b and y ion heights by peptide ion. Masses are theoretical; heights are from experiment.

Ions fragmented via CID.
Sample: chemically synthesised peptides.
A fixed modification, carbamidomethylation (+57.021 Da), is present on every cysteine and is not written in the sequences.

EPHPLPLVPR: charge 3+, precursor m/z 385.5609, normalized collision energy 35
136.59 45 y2²⁺
175.12 19 y1
186.12 67 y3²⁺
227.10 11 b2
272.17 999 y2
287.65 49 b5²⁺
291.19 517 y5²⁺
336.18 9 b6²⁺
364.16 12 b3
371.24 516 y3
392.72 2 b7²⁺
442.26 40 b8²⁺
461.21 3 b4
464.79 4 y8²⁺
484.32 114 y4
574.30 94 b5
581.38 82 y5
784.44 2 b7
883.50 1 b8

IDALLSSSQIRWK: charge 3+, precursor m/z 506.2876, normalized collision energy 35
147.11 1 y1
167.10 1 y2²⁺
229.12 94 b2
245.15 1 y3²⁺
300.16 61 b3
333.19 3 y2
365.72 3 y5²⁺
409.24 5 y6²⁺
413.24 42 b4
452.75 29 y7²⁺
489.29 9 y3
496.27 114 y8²⁺
526.32 13 b5
552.81 471 y9²⁺
602.38 2 y4
609.35 166 y10²⁺
613.36 4 b6
644.87 999 y11²⁺
685.88 9 b12²⁺
700.39 1 b7
702.39 472 y12²⁺
730.44 1 y5
787.42 1 b8
817.47 1 y6
904.50 1 y7
915.48 1 b9
991.53 1 y8
1028.56 1 b10
1104.62 1 y9

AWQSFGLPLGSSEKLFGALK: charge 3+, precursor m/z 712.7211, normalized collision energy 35
258.12 109 b2
260.20 3 y2
268.17 1 y5²⁺
324.71 1 y6²⁺
331.23 1 y3
386.18 68 b3
388.26 7 y4
453.28 2 y8²⁺
473.21 47 b4
496.79 3 y9²⁺
535.32 3 y5
540.31 3 y10²⁺
568.82 10 y11²⁺
620.28 83 b5
625.36 4 y12²⁺
648.41 5 y6
673.89 146 y13²⁺
677.30 29 b6
730.43 57 y14²⁺
744.88 2 b14²⁺
758.94 559 y15²⁺
776.50 4 y7
790.39 37 b7
801.42 4 b15²⁺
832.47 360 y16²⁺
874.95 3 b16²⁺
887.44 2 b8
903.46 2 b17²⁺
905.55 1 y8
940.02 999 y18²⁺
992.58 2 y9
995.53 8 b19²⁺
1000.53 3 b9
1057.55 1 b10
1079.61 2 y10
1136.63 2 y11
1144.58 1 b11
1231.61 1 b12
1249.72 1 y12
1346.77 5 y13
1360.65 1 b13
1516.87 1 y15

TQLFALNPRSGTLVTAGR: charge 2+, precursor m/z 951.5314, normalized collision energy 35
303.18 87 y3
343.20 230 b3
404.23 177 y4
431.24 41 y9²⁺
490.27 87 b4
503.29 140 y5
509.29 63 y10²⁺
521.30 53 b9²⁺
557.82 589 y11²⁺
561.30 259 b5
593.32 45 b11²⁺
616.38 139 y6
643.85 86 b12²⁺
671.38 178 y13²⁺
674.39 222 b6
700.39 110 b13²⁺
706.90 242 y14²⁺
717.43 184 y7
774.45 275 y8
780.44 472 y15²⁺
788.43 182 b7
800.45 132 b15²⁺
836.98 157 y16²⁺
861.48 999 y9
864.48 170 b17²⁺
885.48 205 b8
1017.58 105 y10
1041.58 334 b9
1114.63 297 y11
1128.62 225 b10
1185.64 198 b11
1228.68 112 y12
1286.69 113 b12
1341.76 77 y13
1399.77 210 b13
1412.80 47 y14
1498.84 418 b14
1559.87 36 y15
1599.89 99 b15
1670.92 91 b16
1672.95 21 y16
1727.94 467 b17

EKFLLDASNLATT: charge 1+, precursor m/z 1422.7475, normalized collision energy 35
405.21 2 b3
405.23 2 y4
518.30 15 b4
519.28 15 y5
606.31 8 y6
631.38 43 b5
677.35 12 y7
746.41 246 b6
792.37 20 y8
817.45 116 b7
904.48 111 b8
905.46 48 y9
1018.52 194 b9
1018.54 194 y10
1131.60 775 b10
1165.61 33 y11
1202.64 973 b11
1293.70 92 y12
1303.69 999 b12